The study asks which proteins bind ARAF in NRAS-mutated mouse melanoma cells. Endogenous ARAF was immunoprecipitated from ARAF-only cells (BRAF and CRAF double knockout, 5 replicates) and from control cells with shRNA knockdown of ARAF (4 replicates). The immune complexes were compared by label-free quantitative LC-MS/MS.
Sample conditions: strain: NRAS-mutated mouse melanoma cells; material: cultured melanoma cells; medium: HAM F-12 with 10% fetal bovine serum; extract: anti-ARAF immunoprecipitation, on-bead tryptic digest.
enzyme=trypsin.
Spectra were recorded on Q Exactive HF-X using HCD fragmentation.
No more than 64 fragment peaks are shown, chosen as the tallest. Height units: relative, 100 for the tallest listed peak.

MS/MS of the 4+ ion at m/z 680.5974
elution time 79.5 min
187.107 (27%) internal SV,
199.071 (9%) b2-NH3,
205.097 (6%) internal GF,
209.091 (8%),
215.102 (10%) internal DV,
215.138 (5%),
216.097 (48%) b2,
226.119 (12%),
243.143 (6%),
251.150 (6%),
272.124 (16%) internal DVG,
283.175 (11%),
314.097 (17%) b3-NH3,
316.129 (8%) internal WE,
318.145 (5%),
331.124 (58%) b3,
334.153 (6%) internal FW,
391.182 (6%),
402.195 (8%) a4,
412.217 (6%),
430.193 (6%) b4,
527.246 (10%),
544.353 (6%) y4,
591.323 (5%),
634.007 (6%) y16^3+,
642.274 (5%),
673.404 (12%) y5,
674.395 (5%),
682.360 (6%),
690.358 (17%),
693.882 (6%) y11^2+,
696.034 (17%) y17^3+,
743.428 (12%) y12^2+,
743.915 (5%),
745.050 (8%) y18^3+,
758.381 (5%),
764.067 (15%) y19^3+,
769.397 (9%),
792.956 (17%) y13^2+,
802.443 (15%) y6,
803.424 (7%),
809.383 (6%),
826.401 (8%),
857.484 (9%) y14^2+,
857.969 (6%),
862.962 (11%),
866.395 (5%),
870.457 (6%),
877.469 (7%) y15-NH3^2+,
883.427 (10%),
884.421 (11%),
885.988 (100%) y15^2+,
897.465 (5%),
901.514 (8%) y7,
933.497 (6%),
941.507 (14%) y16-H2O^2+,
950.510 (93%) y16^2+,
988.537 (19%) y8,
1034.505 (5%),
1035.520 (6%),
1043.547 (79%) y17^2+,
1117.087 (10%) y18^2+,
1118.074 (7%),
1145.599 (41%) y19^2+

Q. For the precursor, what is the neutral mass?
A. 2718.360 Da, obtained as 4 × (m/z − 1.00728).

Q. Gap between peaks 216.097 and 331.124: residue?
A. gap=115.027; residue=aspartate (D); residue mass=115.027

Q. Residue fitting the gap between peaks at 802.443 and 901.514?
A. Spacing 99.071 -> valine (V), residue mass 99.068.

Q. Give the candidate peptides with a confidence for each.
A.
1. SQDVGFWEGEVVRELSVEEQIKR - very strong

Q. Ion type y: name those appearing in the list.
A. y4, y5, y6, y7, y8, y11, y12, y13, y14, y15, y16, y17, y18 and y19.

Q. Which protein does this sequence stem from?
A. LIM domain and actin-binding protein 1 (Lima1, Q9ERG0), residues 720 to 742.

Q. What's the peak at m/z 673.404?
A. Peak at m/z 673.404, assigned y5: the last 5 residues (EQIKR), charge 1+.